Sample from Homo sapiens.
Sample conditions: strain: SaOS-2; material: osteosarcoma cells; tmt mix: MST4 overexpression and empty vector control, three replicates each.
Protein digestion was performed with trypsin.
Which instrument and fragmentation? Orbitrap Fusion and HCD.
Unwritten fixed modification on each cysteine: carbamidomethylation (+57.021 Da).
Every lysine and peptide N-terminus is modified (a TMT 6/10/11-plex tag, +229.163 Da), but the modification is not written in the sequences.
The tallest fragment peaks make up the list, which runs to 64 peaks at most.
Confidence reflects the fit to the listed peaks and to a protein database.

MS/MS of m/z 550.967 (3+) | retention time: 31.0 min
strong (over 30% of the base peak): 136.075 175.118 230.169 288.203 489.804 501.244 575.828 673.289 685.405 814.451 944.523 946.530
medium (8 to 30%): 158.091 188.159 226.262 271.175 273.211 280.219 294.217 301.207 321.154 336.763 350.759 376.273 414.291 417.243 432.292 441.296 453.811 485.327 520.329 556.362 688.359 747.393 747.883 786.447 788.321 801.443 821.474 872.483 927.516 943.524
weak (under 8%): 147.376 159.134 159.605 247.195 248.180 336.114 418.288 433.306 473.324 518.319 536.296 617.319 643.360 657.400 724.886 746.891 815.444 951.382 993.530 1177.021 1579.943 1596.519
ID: KIYN[Deamidated]GDYYR (99%)
Modified residues: deamidation on N4; Molecular formula: C71[13C]8H117N15[15N]2O21; Bonds covered: 7 of 8; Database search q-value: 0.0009; Source protein: Tyrosine-protein kinase receptor UFO (AXL, P30530); Taxon: Homo sapiens; Observed mass: 1649.879 Da
Labelled peaks: 175.118 = y1 +R; 501.244 = y3 +YY; 673.289 = y5 +GD; 788.321 = y6 +N[Deamidated]; 951.382 = y7 +Y; 294.217 = b1^2 +K; 350.759 = b2^2 +I; 432.292 = b3^2 +Y; 489.804 = b4^2 +N[Deamidated]; 518.319 = b5^2 +G; 575.828 = b6^2 +D; 158.091 = y1-17; 321.154 = y2-17; 136.075 = Imm-Y; 230.169 = tag ion